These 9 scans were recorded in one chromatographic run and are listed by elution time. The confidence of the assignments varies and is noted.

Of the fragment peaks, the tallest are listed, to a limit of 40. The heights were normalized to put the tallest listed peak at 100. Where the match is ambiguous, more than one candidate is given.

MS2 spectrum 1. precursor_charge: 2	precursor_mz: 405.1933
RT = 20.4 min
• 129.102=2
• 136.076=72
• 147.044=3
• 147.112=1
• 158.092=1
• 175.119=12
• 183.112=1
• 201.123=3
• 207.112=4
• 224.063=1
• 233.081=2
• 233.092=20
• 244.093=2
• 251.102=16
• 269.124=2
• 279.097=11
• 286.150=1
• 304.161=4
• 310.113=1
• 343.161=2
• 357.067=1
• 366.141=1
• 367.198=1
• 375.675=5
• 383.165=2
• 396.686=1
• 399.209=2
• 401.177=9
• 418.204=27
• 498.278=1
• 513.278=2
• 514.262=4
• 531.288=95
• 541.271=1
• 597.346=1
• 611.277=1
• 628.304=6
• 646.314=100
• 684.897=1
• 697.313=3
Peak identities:
  136.08 imm Y
  175.12 y1
  304.16 y2
  343.16 b4
  396.69 p-NH3++
  158.09 y1-NH3
  286.15 y2-H2O
Assignment: GLGDYER (50%)

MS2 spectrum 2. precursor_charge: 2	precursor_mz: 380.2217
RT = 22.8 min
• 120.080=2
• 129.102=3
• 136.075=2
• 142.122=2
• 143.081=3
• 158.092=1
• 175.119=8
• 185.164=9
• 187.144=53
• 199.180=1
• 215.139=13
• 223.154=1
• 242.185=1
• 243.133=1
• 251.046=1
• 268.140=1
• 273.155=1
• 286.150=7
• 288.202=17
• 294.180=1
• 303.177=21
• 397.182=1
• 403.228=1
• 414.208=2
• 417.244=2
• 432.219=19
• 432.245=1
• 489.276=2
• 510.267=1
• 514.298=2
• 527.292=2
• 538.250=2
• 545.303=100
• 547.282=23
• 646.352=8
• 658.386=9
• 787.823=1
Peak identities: no assignments
Assignment: unidentified

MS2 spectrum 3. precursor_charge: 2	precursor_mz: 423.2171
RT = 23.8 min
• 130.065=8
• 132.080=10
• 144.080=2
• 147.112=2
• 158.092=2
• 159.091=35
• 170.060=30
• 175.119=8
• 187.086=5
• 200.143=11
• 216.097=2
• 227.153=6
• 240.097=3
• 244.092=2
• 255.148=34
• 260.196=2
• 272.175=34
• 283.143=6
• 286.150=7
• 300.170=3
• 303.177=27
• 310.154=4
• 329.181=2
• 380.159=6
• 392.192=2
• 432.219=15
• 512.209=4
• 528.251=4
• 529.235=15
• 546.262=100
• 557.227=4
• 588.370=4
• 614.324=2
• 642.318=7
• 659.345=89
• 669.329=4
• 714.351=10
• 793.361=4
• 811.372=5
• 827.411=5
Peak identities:
  303.18 y2
  432.22 y3
  175.12 y1
  286.15 b2
  158.09 y1-NH3
Assignment: REAGEQR (35%)

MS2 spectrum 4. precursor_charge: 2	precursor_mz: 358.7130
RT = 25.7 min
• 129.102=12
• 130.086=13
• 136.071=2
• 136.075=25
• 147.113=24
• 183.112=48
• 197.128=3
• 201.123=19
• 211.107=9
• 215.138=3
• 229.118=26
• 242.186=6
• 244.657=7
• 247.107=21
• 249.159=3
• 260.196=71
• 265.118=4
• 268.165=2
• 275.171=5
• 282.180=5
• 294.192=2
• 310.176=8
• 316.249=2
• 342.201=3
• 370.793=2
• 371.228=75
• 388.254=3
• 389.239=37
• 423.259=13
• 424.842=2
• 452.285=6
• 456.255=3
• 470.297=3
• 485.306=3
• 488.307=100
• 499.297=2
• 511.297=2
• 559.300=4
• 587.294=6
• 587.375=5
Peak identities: no assignments
Assignment: unassigned
Some peaks fit a peptide that may have been co-isolated: LREGMPIGAK (3+, m/z 357.87): y1 147.11, y3 275.17, y4 388.25, b4 456.26, y5 485.31, b5 587.29

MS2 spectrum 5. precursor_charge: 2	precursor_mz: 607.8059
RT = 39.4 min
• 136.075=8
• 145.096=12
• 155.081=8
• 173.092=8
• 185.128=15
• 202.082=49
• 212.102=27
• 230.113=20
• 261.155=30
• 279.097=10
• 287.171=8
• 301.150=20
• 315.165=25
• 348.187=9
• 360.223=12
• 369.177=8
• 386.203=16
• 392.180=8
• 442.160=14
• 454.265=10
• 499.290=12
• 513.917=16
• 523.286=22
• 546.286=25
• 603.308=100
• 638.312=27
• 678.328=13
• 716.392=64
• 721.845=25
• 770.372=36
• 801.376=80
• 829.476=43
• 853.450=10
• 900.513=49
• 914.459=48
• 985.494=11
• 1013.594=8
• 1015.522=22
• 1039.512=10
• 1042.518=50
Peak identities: no assignments
Assignment: not identified
Some peaks fit a peptide that may have been co-isolated: SNIALIGPTGSGK (2+, m/z 607.84): b2 202.08, b3 315.17, y4 348.19, b4 386.20, b5 499.29, y6 546.29, y7 603.31, y8 716.39, y9 829.48, y10 900.51, y11 1013.59

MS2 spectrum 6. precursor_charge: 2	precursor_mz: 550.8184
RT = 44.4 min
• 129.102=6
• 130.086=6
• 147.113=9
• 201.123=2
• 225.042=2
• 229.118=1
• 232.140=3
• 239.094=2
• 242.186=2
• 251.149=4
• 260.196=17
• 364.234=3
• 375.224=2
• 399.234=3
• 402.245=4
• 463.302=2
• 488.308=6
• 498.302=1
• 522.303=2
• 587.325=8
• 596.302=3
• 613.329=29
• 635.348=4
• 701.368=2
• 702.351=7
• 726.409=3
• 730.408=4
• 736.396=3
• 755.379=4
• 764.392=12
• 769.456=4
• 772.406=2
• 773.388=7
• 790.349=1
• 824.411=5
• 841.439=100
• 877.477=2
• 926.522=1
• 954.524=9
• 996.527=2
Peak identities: no assignments
Assignment: not identified

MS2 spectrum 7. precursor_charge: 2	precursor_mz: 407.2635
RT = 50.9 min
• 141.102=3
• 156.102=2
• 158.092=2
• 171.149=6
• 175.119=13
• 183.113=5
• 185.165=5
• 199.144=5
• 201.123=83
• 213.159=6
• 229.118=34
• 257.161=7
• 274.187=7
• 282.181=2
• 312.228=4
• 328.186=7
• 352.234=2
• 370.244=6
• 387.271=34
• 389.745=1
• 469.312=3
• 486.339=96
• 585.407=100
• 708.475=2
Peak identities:
  387.27 y3
  175.12 y1
  274.19 y2
  257.16 y2-NH3
  370.24 y3-NH3
  158.09 y1-NH3
Assignment: ILEALVR (50%)

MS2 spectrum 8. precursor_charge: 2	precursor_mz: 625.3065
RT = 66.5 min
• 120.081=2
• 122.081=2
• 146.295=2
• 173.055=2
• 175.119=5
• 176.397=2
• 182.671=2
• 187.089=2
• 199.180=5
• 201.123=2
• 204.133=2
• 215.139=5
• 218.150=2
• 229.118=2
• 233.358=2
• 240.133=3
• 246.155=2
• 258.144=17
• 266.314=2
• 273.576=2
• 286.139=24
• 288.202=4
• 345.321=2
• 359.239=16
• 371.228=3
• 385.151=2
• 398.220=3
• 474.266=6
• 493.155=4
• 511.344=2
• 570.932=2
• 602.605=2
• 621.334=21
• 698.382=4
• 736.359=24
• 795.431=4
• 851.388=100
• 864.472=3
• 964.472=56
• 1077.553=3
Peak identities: no assignments
Assignment: not identified

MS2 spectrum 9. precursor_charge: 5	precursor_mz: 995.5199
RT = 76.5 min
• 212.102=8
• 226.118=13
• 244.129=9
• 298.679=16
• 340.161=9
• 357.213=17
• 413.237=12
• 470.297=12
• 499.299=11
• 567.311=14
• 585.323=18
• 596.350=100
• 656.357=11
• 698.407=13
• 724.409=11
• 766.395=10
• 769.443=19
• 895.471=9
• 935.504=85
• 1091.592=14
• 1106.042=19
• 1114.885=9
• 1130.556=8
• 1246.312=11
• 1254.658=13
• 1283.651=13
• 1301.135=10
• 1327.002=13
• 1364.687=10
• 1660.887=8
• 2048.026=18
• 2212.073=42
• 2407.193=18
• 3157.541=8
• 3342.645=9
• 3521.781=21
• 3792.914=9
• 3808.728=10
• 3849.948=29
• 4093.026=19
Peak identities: no assignments
Assignment: no peptide assigned

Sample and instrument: The sample was taken from Staphylococcus aureus. Sample details: extract: insoluble protein fraction, trypsin digest. Digestion of the proteins employed trypsin. MS used: Q Exactive.